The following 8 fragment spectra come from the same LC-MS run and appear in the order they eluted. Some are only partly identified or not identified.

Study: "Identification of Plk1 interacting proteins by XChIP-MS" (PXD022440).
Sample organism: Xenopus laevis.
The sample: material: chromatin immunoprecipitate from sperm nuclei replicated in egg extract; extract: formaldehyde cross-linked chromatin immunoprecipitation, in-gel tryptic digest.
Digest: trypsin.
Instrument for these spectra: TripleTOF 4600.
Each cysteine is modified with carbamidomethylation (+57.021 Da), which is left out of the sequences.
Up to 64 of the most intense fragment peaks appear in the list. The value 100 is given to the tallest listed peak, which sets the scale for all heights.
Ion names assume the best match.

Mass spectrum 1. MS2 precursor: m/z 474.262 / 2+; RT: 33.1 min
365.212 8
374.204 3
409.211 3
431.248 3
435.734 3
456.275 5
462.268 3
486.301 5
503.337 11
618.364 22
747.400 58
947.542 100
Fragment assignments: y6²⁺ at 374.204 | y4-NH3 at 486.301 | y4 at 503.337 | y5 at 618.364 | y6 at 747.400
Match: SIEDSLKR (probable)
Backbone bonds with an ion: 3 of 7
Protein's organism: Xenopus laevis

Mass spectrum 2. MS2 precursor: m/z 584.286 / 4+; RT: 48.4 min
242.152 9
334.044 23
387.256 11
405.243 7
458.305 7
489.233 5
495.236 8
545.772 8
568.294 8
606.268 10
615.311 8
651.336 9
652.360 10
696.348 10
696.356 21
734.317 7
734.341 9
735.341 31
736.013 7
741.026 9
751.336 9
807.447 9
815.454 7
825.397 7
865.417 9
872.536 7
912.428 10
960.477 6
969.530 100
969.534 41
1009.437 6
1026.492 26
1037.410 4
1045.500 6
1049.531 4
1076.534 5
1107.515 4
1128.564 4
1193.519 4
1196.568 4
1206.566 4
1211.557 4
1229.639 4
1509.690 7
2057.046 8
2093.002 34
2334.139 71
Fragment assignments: b2 at 242.152 | y10-NH3²⁺ at 606.268 | y5 at 696.356 | y18³⁺ at 741.026 | y6 at 825.397 | y7 at 912.428 | b8-NH3 at 960.477 | y8-NH3 at 1009.437 | y8 at 1026.492 | y10-NH3 at 1211.557 | b13 at 1509.690 | y17 at 2093.002
Match: IQEIHDQLETTNSEYEKEK (probable)
Backbone bonds with an ion: 6 of 18
Protein's organism: Xenopus laevis

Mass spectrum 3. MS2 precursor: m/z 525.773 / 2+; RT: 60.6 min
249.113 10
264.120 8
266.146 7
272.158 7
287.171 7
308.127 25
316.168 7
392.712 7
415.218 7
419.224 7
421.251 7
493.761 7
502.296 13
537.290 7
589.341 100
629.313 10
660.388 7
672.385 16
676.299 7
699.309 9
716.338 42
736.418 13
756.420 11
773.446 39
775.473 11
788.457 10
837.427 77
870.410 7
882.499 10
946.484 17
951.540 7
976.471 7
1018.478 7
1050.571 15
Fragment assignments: a3 at 287.171 | y7²⁺ at 419.224 | y3 at 421.251 | y5 at 589.341 | y6-CH4SO at 672.385 | y7 at 837.427
Match: NVTM[Oxidation]PAVFR (favoured)

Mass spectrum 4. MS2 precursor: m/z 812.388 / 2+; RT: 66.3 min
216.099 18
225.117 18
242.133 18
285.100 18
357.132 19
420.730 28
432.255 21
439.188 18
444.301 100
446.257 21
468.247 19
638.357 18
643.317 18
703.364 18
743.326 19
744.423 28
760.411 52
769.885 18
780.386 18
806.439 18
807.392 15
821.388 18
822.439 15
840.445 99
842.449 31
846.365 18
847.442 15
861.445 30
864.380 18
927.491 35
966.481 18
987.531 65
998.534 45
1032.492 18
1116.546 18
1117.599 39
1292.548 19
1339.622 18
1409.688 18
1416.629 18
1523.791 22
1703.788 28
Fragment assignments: b2 at 216.099 | y6 at 703.364 | y7 at 760.411 | y8-NH3 at 842.449 | b7-H2O at 846.365 | b7 at 864.380 | y9 at 987.531 | y10 at 1116.546
Match: SQYEEQVGSLAEQR (probable)
Backbone bonds with an ion: 5 of 13
Protein's organism: Xenopus laevis

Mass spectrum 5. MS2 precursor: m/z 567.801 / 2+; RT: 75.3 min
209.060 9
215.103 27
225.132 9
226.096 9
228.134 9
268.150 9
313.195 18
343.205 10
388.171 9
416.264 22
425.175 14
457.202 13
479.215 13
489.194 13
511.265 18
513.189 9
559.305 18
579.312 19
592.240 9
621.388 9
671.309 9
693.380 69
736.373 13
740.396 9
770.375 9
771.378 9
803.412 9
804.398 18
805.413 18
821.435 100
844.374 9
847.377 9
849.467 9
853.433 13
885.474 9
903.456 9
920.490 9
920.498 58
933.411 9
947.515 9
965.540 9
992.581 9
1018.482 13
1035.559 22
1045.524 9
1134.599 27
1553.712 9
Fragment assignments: b2 at 215.103 | VQ internal at 228.134 | y3 at 416.264 | y5 at 693.380 | y6-NH3 at 804.398 | y6 at 821.435 | y7-NH3 at 903.456 | y7 at 920.498 | y8-NH3 at 1018.482 | parent at 1134.599
Match: VDVQNYLQR (secure)
Backbone bonds with an ion: 4 of 8

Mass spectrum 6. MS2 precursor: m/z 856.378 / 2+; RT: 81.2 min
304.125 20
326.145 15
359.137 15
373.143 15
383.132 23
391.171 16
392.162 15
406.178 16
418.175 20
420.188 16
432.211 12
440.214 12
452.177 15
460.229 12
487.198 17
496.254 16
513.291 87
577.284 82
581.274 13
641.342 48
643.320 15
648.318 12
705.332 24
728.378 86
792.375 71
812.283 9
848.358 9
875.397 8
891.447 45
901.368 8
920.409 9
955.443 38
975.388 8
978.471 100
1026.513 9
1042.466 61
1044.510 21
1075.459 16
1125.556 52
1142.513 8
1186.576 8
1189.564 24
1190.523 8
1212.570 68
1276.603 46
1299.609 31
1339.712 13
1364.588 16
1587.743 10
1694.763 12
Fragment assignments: b5-H2O at 418.175 | y5 at 577.284 | y7-CH4SO at 641.342 | y6 at 648.318 | y7 at 705.332 | y8-CH4SO at 728.378 | y8 at 792.375 | y9 at 955.443 | y10-CH4SO at 978.471 | y10 at 1042.466 | y11 at 1189.564 | y12-CH4SO at 1212.570 | y13-CH4SO at 1299.609
Match: SGGFSSFSYSGAPM[Oxidation]ASR (probable)
Backbone bonds with an ion: 7 of 16

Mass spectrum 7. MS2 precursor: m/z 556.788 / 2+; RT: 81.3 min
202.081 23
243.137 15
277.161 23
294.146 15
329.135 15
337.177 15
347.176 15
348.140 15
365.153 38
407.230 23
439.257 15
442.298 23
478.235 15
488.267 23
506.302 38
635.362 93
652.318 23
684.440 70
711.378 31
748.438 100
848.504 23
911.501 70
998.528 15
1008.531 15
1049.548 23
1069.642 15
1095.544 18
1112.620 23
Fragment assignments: b2 at 202.081 | y3 at 407.230 | b4 at 478.235 | y4 at 506.302 | y6 at 748.438 | y7 at 911.501 | y8 at 998.528
Match: NSYLEVM[Oxidation]LK (secure)
Backbone bonds with an ion: 6 of 8

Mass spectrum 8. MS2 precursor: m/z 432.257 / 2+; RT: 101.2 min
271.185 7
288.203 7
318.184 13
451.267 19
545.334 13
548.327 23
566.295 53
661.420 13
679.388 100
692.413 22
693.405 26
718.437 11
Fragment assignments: y2 at 288.203 | y3 at 451.267 | y4 at 566.295 | y5 at 679.388
Match: ALIDYLR (secure)
Backbone bonds with an ion: 4 of 6